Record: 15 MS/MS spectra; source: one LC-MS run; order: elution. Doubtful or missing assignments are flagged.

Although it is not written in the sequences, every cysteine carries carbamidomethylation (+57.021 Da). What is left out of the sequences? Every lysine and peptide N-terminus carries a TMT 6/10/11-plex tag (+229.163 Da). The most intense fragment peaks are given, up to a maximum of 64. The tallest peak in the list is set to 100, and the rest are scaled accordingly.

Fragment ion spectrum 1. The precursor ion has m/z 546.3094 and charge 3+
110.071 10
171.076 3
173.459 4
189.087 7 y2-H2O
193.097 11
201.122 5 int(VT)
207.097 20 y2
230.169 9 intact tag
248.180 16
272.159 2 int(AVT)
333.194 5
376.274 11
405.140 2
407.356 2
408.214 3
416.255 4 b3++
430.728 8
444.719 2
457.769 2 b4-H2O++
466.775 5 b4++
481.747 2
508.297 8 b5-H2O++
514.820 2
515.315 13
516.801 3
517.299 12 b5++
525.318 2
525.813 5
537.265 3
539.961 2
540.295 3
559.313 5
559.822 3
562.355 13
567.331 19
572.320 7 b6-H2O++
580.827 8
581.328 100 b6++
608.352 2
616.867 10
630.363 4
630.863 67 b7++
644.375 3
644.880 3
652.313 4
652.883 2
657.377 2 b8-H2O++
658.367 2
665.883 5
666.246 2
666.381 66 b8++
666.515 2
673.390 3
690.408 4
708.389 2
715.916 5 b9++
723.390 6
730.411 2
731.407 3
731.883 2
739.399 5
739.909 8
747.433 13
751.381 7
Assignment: DKETTQVAVTS
Probability: 0.99
Modified residues: only the fixed ones | Calculated mass: 1635.9085 Da

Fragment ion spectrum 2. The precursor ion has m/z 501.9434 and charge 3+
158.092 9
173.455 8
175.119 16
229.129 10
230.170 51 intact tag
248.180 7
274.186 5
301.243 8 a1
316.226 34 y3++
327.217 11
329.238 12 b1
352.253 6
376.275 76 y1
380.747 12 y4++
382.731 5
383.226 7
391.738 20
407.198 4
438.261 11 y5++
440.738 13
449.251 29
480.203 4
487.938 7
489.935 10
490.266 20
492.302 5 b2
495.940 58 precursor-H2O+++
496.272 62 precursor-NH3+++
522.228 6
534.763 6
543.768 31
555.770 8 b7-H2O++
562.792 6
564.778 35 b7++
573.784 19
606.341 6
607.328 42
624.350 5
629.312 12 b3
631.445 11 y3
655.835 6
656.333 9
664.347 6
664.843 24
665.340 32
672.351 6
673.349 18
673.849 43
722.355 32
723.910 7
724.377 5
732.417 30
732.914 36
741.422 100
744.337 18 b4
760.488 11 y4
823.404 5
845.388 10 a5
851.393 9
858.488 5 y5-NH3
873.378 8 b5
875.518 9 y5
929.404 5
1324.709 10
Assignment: VYDDEVRK, carrying a sodium ion in place of a proton (+21.982 Da) at an undetermined site
Probability: 0.90

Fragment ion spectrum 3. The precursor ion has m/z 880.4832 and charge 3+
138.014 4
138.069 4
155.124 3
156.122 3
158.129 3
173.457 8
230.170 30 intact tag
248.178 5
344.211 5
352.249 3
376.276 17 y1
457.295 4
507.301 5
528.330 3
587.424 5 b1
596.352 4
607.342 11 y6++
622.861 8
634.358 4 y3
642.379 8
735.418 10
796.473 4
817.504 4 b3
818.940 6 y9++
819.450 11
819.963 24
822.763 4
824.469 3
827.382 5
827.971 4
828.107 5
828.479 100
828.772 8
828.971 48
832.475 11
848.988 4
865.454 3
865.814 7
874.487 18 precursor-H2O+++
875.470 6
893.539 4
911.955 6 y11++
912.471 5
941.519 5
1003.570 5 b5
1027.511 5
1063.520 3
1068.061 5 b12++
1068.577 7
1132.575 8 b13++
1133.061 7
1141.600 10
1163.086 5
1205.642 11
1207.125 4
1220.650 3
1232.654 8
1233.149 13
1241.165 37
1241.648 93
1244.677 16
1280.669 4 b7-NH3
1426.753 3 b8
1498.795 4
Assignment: KTEGEFFEAEKEEK with a sodium ion in place of a proton (+21.982 Da) (unlocalised)
Probability: 0.40

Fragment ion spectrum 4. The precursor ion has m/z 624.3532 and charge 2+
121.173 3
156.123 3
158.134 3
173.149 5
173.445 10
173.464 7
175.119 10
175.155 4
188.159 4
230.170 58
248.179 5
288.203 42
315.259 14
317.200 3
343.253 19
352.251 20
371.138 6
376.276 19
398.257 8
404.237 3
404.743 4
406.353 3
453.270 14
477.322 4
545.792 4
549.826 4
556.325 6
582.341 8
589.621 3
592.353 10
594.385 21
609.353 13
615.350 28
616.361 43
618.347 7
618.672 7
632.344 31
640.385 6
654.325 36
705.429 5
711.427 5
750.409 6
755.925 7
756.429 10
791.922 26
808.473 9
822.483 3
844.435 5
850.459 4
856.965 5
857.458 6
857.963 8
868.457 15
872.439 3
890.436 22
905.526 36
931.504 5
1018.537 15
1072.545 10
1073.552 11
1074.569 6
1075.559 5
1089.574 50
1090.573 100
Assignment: none found

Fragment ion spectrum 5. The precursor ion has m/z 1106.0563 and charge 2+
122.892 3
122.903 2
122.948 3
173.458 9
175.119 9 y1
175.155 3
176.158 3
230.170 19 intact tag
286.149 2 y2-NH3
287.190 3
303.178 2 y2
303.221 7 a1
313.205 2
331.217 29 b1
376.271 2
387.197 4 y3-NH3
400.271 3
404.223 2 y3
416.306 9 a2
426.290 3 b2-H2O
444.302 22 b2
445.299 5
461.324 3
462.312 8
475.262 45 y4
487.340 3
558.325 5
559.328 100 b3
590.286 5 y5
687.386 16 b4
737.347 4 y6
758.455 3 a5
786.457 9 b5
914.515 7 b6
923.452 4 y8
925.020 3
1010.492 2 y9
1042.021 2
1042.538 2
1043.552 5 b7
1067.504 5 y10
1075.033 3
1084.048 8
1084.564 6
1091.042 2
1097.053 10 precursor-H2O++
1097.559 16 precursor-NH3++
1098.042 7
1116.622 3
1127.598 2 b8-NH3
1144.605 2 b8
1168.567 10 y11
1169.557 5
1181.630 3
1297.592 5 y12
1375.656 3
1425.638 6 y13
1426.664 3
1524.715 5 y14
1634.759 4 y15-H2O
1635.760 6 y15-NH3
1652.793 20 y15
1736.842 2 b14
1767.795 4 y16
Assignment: TIN[+0.9840]QVQETGSSVFDATQR
Probability: 0.99
Modified residues: deamidation on N3 | Calculated mass: 2210.1018 Da

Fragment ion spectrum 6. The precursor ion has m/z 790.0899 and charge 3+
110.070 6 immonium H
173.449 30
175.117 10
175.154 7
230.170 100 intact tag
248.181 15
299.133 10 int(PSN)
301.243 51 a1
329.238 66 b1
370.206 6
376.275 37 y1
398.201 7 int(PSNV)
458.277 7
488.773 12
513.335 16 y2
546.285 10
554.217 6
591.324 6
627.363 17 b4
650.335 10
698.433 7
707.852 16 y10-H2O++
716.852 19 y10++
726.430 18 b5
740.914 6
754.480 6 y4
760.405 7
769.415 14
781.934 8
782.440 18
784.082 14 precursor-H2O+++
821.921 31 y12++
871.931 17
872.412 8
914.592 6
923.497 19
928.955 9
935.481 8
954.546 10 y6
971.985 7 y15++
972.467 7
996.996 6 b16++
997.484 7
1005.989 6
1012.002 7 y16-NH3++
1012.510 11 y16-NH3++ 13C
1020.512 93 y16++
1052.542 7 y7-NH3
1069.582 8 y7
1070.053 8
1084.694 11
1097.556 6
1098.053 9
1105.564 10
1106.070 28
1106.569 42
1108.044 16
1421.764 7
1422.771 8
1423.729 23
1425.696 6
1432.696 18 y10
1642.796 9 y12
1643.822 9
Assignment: VPSNVPLPEDDAEQLHK, carrying a sodium ion in place of a proton (+21.982 Da) at an undetermined site
Probability: 0.90

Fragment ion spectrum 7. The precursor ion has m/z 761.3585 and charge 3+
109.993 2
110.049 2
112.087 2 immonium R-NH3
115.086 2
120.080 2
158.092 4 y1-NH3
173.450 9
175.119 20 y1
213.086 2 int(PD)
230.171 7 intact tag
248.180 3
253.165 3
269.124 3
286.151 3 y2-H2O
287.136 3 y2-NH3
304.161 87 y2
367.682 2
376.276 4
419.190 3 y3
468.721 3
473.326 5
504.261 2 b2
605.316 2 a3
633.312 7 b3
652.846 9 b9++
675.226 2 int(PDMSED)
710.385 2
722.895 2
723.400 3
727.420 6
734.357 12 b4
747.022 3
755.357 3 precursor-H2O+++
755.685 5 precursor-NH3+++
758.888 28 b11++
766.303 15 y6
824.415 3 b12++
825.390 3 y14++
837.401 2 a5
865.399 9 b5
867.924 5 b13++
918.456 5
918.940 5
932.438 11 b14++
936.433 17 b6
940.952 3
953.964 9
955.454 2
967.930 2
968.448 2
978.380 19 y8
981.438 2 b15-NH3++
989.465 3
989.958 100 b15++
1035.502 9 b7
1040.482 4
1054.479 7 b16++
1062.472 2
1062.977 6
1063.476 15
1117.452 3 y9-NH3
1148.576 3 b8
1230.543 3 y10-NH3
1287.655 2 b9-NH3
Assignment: Q[-17.0265]YETMAVLRPDMSEDER
Probability: 0.75

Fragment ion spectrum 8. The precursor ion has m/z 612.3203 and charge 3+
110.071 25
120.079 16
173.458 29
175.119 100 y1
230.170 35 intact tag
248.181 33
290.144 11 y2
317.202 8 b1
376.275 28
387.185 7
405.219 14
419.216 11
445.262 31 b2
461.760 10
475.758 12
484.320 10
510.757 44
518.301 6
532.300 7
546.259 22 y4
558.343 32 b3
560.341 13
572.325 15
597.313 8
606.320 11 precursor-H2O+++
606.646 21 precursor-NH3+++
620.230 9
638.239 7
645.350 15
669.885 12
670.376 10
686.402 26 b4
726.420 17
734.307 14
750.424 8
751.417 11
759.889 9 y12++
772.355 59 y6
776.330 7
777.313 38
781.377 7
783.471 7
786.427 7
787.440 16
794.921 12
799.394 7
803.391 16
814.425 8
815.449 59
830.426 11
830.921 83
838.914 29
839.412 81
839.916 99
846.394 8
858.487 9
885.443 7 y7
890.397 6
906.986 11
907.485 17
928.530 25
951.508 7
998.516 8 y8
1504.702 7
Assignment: SQLQELIPEQQDR with a sodium ion in place of a proton (+21.982 Da); the site is not settled
Probability: 0.90

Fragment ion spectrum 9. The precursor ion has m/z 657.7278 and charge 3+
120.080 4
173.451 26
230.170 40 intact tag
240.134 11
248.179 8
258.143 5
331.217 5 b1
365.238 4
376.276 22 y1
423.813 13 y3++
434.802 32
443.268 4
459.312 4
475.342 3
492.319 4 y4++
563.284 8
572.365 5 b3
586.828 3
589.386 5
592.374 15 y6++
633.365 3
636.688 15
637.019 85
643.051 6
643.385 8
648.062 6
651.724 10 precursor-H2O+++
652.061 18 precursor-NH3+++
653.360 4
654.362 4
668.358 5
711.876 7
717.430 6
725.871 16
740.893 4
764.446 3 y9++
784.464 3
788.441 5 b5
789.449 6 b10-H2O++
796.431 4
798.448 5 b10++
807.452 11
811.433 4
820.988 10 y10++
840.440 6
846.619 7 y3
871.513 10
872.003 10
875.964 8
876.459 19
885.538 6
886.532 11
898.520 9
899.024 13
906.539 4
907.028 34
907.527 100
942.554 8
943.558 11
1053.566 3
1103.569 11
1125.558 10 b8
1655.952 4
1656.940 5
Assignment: TIQSEISDLKK with a sodium ion in place of a proton (+21.982 Da); the site is not settled
Probability: 0.90

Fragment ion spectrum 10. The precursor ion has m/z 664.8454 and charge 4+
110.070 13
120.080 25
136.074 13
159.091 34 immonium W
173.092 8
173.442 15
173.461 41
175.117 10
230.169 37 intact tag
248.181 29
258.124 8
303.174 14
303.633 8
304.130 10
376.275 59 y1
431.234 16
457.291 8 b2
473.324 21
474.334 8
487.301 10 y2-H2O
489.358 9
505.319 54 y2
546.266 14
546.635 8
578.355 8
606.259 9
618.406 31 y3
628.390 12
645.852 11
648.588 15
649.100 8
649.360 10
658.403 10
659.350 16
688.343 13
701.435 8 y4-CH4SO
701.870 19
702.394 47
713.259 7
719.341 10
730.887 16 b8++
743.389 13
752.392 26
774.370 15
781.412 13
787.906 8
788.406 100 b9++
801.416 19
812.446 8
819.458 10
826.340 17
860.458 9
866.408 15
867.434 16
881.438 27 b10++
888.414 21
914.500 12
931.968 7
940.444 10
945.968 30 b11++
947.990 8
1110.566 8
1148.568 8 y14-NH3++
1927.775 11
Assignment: LNVCKEEEDWEM[+15.9949]IEK selected as M+1
Probability: 0.98
Modified residues: oxidation on M12 | Calculated mass: 2654.3540 Da

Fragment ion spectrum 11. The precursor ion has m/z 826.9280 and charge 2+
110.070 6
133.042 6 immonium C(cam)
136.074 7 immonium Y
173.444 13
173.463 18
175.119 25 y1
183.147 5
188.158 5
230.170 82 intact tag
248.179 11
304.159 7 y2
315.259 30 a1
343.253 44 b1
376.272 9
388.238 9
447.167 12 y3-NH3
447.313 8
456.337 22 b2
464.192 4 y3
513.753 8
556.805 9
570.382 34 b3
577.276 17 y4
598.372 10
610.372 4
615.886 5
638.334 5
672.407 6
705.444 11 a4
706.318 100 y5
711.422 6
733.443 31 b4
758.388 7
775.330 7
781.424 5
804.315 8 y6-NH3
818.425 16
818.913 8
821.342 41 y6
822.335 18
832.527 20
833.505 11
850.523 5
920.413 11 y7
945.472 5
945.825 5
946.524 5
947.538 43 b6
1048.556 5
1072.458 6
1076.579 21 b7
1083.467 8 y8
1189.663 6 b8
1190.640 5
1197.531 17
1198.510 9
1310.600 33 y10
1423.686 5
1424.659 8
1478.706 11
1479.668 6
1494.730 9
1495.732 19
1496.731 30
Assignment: ILNYVN[+0.9840]ELCER
Probability: 0.99
Modified residues: deamidation on N6 | Calculated mass: 1651.8442 Da

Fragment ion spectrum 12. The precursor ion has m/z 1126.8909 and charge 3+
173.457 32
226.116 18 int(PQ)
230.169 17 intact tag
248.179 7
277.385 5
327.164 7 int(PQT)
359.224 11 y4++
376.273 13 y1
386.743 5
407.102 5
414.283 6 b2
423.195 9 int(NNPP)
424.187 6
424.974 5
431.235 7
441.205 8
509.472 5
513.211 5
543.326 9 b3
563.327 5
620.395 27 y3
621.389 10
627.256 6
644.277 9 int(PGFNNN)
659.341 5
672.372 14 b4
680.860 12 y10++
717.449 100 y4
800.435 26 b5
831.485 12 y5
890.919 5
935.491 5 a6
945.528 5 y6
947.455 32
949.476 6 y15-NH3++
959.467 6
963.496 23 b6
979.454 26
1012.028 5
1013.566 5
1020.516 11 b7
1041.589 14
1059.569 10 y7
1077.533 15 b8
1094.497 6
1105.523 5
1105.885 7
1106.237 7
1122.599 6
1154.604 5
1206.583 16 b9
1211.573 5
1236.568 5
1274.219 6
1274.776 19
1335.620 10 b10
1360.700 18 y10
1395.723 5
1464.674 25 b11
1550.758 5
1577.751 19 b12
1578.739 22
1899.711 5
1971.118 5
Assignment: ALEEQYGGEEELPQTN[+0.9840]PGFNNNPPFK
Probability: 0.65
Competing matches: ALEEQYGGEEELPQTNPGFNNNPPFK selected as M+1 (0.15); ALEEQYGGEEELPQ[+0.9840]TNPGFNNNPPFK (0.05)
Deamidation and a 13C precursor both add about 1 Da.

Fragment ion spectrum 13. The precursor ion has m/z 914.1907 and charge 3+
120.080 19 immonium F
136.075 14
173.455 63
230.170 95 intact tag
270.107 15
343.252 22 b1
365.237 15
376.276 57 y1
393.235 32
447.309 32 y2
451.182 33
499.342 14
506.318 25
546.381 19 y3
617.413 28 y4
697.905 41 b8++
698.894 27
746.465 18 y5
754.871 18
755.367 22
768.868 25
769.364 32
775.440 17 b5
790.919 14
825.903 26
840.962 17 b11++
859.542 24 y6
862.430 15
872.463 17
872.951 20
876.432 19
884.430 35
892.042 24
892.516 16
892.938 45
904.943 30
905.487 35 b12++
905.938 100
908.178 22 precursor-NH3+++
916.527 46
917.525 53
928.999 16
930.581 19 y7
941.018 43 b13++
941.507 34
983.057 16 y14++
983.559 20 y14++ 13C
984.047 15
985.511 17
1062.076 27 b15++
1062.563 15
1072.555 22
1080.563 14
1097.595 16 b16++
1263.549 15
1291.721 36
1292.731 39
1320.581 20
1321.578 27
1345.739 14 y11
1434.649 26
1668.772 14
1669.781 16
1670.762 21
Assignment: LVAFDKFDNTAEALEAVAK selected as M+1
Probability: 0.99
Modified residues: only the fixed ones | Calculated mass: 2738.5463 Da

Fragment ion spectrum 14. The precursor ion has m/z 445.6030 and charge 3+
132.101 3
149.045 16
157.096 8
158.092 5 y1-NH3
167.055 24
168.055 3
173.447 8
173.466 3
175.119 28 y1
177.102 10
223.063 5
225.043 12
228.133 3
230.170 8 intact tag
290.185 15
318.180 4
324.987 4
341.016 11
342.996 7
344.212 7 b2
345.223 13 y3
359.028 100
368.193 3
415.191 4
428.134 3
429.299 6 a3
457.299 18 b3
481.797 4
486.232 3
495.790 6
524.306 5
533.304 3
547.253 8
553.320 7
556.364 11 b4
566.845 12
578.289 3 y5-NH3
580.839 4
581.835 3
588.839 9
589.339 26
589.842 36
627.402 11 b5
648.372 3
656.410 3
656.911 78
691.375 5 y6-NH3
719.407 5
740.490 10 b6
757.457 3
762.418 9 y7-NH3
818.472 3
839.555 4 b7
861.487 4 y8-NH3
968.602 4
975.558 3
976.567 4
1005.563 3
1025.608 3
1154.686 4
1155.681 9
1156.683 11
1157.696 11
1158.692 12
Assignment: GGLVALVEGLR with a sodium ion in place of a proton (+21.982 Da); the site is not settled
Probability: 0.90

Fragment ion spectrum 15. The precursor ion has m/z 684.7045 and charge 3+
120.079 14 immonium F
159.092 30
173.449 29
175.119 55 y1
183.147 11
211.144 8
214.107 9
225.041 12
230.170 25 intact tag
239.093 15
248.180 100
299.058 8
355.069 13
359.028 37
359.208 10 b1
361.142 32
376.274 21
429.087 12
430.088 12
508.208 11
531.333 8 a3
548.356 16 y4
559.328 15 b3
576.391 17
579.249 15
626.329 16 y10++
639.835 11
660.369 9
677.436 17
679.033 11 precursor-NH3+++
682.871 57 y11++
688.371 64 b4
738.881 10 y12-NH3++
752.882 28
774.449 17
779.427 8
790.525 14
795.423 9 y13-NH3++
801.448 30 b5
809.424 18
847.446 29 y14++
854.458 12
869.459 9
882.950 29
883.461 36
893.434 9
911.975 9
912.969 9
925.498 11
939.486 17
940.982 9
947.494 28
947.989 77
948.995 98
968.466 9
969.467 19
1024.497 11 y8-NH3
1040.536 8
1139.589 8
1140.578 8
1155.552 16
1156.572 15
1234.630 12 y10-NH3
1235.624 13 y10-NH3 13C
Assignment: ESIELPLMNPELFLR, carrying a sodium ion in place of a proton (+21.982 Da) at an undetermined site
Probability: 0.40

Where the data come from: This one is from Arabidopsis thaliana. Conditions of this sample: material: seedling. The enzyme used for digestion was trypsin. Instrument = Q Exactive; fragmentation = HCD.